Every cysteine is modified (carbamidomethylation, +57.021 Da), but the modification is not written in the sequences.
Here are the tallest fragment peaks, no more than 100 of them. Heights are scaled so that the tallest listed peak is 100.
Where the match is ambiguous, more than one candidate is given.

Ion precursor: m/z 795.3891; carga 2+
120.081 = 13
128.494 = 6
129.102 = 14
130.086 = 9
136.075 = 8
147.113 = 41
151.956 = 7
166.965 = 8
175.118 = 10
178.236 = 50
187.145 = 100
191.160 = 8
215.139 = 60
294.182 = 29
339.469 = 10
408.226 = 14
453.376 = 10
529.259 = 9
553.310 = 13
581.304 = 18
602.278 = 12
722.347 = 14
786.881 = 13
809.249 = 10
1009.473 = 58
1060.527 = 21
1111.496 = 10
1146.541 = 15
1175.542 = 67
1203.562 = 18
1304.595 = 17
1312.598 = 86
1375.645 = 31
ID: TLATGHTWNEANFK
Confidence: 0.99
Calculated mass: 1588.7634 Da
Error: +0.2 ppm
Explained intensity: 62%
Backbone bonds with an ion: 10 of 13
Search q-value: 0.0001
Ion assignments:
- 147.113: y1 +K
- 294.182: y2 +F
- 408.226: y3 +N
- 722.347: y6 +NEA
- 1009.473: y8 +TW
- 1146.541: y9 +H
- 1203.562: y10 +G
- 602.278: y10^2
- 1304.595: y11 +T
- 1375.645: y12 +A
- 215.139: b2 +TL
- 581.304: b6
- 1111.496: b10
- 129.102: y1-H2O
- 130.086: y1-NH3
- 187.145: a2
- 553.310: a6
- 786.881: parent-NH3^2
- 120.081: immonium F

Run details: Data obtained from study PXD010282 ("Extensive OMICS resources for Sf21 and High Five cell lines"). The study covers Spodoptera frugiperda and Trichoplusia ni. The sample: strain: High Five; material: cells; extract: tryptic peptides, high pH reversed-phase prefractionated; method: MaxQuant Andromeda peak list, HCD FTMS. Enzymatic digestion was performed using trypsin. Processing: isotope clusters collapsed and converted to charge 1; other peaks left as measured.